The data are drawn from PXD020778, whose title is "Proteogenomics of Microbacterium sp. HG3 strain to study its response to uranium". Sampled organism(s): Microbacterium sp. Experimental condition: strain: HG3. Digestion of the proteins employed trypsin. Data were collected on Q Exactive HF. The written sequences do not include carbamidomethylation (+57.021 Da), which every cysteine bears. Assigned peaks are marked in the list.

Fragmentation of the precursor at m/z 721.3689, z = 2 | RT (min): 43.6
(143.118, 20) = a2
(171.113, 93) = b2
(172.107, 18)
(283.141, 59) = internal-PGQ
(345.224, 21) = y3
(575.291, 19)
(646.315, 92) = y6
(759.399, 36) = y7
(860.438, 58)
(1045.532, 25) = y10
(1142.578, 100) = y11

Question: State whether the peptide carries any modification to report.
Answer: No, none to report.

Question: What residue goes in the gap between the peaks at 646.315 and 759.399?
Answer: The step is 113.084; leucine or isoleucine (L/I) has residue mass 113.084 and matches it.

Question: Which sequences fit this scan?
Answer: VAEPGQTLADDVAR
Est. probability: 0.99
Close rivals: n/a

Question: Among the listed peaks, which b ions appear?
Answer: b2.

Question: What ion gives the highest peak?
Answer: The peak at m/z 1142.578 is assigned to y11, which represents the last 11 residues (PGQTLADDVAR), charge 1+.